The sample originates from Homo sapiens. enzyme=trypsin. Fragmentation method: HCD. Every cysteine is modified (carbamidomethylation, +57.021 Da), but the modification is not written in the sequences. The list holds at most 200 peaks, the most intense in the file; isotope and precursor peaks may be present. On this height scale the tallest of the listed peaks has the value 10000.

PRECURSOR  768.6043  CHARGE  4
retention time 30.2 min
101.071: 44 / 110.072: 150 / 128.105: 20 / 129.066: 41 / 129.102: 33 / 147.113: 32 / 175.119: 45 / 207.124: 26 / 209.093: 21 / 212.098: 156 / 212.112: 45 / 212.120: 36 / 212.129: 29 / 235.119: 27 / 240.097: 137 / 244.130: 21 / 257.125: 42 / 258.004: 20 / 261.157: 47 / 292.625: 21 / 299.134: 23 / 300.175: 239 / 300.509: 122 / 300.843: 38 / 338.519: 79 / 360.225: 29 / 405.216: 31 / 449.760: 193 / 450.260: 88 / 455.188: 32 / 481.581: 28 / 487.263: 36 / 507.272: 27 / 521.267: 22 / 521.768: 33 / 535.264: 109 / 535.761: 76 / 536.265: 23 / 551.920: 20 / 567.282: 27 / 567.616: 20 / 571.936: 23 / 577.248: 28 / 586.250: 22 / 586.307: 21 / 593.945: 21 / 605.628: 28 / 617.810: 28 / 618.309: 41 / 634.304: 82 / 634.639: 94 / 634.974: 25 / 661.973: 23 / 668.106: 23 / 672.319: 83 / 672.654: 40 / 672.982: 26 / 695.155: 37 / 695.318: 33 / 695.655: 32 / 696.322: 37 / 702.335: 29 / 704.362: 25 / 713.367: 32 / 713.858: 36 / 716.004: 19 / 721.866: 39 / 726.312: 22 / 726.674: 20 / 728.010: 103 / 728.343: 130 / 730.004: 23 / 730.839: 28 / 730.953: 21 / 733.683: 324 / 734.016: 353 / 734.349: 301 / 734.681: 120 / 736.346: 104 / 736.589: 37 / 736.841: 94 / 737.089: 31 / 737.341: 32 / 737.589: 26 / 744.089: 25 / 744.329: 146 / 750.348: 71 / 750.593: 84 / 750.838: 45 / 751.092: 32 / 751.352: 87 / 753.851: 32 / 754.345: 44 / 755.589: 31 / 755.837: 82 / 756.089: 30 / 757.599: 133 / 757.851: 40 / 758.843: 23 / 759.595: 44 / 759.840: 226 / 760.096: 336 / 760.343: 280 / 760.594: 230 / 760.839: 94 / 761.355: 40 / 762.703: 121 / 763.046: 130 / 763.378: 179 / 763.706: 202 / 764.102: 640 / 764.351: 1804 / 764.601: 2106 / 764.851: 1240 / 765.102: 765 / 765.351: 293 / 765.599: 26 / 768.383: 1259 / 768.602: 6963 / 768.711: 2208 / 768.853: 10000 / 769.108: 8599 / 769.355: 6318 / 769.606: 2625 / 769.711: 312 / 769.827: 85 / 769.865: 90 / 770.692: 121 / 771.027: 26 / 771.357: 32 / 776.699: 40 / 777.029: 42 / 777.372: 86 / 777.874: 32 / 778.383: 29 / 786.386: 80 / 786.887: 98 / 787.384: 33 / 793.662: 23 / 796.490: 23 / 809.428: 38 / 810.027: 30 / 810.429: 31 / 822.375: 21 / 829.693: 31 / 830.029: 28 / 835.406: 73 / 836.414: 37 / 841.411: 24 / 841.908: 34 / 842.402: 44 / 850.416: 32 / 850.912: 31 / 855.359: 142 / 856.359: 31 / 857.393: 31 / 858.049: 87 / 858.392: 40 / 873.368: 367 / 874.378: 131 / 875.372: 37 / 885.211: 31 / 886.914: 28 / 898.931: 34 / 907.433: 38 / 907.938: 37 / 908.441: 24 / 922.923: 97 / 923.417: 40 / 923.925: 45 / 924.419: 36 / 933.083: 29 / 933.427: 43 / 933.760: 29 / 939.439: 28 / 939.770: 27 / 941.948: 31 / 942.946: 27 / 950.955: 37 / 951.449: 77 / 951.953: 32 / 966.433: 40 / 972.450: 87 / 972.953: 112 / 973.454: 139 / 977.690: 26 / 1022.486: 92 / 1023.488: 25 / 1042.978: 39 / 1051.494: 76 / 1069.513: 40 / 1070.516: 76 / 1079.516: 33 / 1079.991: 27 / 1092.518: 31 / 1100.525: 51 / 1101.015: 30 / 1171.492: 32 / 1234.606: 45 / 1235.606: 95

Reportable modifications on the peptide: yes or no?
No modifications to list.

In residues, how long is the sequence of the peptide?
Number of residues: 25.

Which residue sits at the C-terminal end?
R (arginine).

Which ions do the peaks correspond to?
y1 +R at 175.12, y4 +PQW at 586.31, y6^2 +RR at 449.76, y6^3 at 300.18, y7^2 +D at 507.27, y7^3 at 338.52, y11^2 at 721.87, y11^3 at 481.58, y12^2 +E at 786.39, y13^2 +Q at 850.42, y13^3 at 567.28, y14^2 +N at 907.43, y15^2 +S at 950.96, y15^3 at 634.30, y16^3 +N at 672.32, y17^2 +S at 1051.49, y18^3 +P at 733.68, y19^3 +E at 776.70, y24^4 at 736.35, b6 at 744.33, b7 +E at 873.37, b10 +PSN at 1171.49, b10^2 at 586.25, b24^3 at 966.43, y12-H2O^2 at 777.37, y13-H2O^2 at 841.41, y13-NH3^2 at 841.91, y14-NH3^2 at 898.93, y15-H2O^2 at 941.95, y17-NH3^2 at 1042.98, b2-H2O at 240.10, b6-H2O at 726.31, b7-H2O at 855.36, b10-H2O^2 at 577.25, precursor-H2O^4 at 764.10, precursor-NH3^4 at 764.35, precursor^4 at 768.60, int. PSN at 299.13, imm(Q) at 101.07, y6^3 isotope at 300.51, y6^3 2nd isotope at 300.84, y6^2 isotope at 450.26, y13^3 isotope at 567.62, y15^3 isotope at 634.64, y15^3 2nd isotope at 634.97, y16^3 isotope at 672.65, y16^3 2nd isotope at 672.98, y18^3 isotope at 734.02, y18^3 2nd isotope at 734.35, y18^3 3rd isotope at 734.68, precursor-NH3^4 isotope at 764.60, precursor-NH3^4 2nd isotope at 764.85, precursor-NH3^4 3rd isotope at 765.10, precursor^4 isotope at 768.85, precursor^4 2nd isotope at 769.11, precursor^4 3rd isotope at 769.36, y19^3 isotope at 777.03, y12-H2O^2 isotope at 777.87, y12-H2O^2 2nd isotope at 778.38, y12^2 isotope at 786.89, y12^2 2nd isotope at 787.38, y13^2 isotope at 850.91, b7-H2O isotope at 856.36, b7 isotope at 874.38, y14^2 isotope at 907.94, y14^2 2nd isotope at 908.44, y15^2 isotope at 951.45, y15^2 2nd isotope at 951.95

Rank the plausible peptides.
EQSRQDEPSNSNQEINSDDRRPQWR (firm)